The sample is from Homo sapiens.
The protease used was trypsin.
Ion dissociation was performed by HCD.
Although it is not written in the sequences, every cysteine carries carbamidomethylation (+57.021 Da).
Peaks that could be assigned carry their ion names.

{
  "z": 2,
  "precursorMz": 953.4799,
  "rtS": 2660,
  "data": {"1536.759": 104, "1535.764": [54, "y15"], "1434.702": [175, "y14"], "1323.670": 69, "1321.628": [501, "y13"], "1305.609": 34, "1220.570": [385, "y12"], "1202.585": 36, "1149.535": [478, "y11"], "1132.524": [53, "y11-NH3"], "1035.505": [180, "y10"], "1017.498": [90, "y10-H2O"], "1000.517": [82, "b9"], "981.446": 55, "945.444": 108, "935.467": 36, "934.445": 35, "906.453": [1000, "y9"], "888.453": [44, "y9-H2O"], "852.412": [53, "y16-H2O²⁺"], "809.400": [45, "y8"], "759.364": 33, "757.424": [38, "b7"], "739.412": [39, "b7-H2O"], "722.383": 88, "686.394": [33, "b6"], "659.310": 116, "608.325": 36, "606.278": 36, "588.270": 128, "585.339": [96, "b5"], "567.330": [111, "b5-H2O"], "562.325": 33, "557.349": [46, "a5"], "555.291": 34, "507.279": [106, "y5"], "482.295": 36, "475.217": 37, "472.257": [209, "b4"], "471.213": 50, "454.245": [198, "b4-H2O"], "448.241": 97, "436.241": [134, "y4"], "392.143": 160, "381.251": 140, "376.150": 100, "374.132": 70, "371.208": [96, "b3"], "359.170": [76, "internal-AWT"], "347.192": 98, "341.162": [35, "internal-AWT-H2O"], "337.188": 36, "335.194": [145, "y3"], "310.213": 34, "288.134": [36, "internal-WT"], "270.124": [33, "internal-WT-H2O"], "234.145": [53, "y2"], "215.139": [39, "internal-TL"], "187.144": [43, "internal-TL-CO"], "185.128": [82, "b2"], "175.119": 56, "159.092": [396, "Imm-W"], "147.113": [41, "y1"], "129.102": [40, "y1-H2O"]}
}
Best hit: LAWTLTANQ(deam)PSSQATTSK
Reliability: 0.95
Calculated monoisotopic mass: 1904.9480 Da | Precursor error: -1.4 ppm | Explained intensity: 74% | Backbone bonds with an ion: 14 of 17 | From protein: Gamma-tubulin complex component 3 (TUBGCP3, Q96CW5) | Protein's organism: Homo sapiens | Stretches of unproven order: L1-A2, S11-Q13